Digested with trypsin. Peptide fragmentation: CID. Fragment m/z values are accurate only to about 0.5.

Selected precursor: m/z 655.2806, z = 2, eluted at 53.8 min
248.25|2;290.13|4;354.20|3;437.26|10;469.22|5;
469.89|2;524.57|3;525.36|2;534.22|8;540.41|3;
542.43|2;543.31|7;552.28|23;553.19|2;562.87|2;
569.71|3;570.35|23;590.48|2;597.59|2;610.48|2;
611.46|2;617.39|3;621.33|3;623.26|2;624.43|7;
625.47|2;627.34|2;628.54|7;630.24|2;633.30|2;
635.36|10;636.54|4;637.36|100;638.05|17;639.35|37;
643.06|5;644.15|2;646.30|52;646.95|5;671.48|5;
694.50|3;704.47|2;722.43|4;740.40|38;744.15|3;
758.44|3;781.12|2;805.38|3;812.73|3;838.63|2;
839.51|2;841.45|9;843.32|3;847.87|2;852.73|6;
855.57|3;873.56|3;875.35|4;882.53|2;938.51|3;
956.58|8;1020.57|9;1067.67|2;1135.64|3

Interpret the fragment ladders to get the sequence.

In neutral form, the 2+ precursor at m/z 655.2806 has a mass of 1308.547 Da.

y series, read from the C-terminus, starting from water plus a proton (19.018):
y2 290.13: +271.11 = a mass that would fit D + R
y3 437.26: +147.13 = F
y4 552.28: +115.02 = D
y5 639.35: +87.07 = S
y6 740.40: +101.05 = T
y7 841.45: +101.05 = T
y8 956.58: +115.13 = D
Subtract the last y ion from the whole peptide (MH+): 352.97 = an unread stretch

Stepping through the b ions from the N-terminus, beginning from a proton (1.007):
b(n) 354.20: +353.19 = an unread stretch
b(n) 469.22: +115.02 = D
b(n) 570.35: +101.13 = T
b(n) 671.48: +101.13 = T
b(n) 758.44: +86.96 = S
b(n) 873.56: +115.12 = D
b(n) 1020.57: +147.01 = F
b(n) 1135.64: +115.07 = D
Going from the last b ion to the whole peptide (MH+ minus water): 155.90 = R

These steps get as far as [353.19]DTTSDFDR, leaving the gaps open.

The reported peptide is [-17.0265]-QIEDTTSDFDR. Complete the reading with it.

[-17.0265]-QIE accounts for the 353.19 gap (calc. 353.159).
The whole peptide comes to 1308.547 Da, against 1308.547 measured.

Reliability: confident, 99%
Explained peaks: {"290.13": "y2", "354.20": "b3", "437.26": "y3", "469.22": "b4", "534.22": "y4-H2O or y9-H2O(2+)", "543.31": "y9(2+)", "552.28": "y4", "553.19": "y4 M+1", "570.35": "b5", "621.33": "y5-H2O", "639.35": "y5", "646.30": "precursor-H2O(2+)", "671.48": "b6", "722.43": "y6-H2O", "740.40": "y6", "758.44": "b7", "841.45": "y7", "873.56": "b8", "938.51": "y8-H2O", "956.58": "y8", "1020.57": "b9", "1135.64": "b10"}